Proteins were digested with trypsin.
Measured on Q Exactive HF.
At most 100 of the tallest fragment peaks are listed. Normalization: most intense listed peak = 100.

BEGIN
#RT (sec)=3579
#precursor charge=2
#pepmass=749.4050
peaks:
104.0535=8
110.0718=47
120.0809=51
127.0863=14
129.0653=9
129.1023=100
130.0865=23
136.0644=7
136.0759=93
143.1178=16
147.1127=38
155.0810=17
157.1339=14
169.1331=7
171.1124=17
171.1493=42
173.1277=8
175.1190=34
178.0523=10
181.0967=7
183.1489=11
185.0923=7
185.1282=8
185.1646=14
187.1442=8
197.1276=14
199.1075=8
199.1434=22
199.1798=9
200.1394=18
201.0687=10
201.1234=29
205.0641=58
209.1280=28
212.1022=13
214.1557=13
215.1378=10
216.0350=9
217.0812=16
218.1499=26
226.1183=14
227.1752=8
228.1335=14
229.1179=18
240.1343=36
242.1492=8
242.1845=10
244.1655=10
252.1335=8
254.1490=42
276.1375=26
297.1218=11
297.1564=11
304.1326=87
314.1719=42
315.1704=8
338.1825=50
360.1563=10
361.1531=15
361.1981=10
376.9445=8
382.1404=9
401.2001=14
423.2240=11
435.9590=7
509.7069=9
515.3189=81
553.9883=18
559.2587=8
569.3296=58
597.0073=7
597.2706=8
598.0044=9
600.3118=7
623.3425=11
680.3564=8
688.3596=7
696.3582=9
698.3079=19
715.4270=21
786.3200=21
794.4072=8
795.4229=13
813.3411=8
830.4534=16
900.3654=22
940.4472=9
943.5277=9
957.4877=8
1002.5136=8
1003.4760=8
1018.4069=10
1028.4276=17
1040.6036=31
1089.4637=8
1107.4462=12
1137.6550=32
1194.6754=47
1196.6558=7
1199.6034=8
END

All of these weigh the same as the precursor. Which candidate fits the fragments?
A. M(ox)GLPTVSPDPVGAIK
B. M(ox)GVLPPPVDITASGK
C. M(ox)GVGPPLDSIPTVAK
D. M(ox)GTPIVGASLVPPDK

Chosen: C (M(ox)GVGPPLDSIPTVAK). Totals of matched b and y ions: 2 for A, 4 for B, 12 for C and 2 for D.

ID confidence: 99%
Identified fragments:
104.0535 Imm-M
129.1023 y1-H2O
130.0865 y1-NH3
147.1127 y1
200.1394 y2-H2O
201.1234 y2-NH3
205.0641 b2
218.1499 y2
240.1343 b3-CH4SO
252.1335 int(GPP)
254.1490 int(VGP)
276.1375 a3
297.1564 b4-CH4SO
304.1326 b3
361.1531 b4
423.2240 int(PPLD)
515.3189 y5
569.3296 y11++
623.3425 int(PPLDSI)
715.4270 y7
830.4534 y8
1040.6036 y10
1137.6550 y11
1194.6754 y12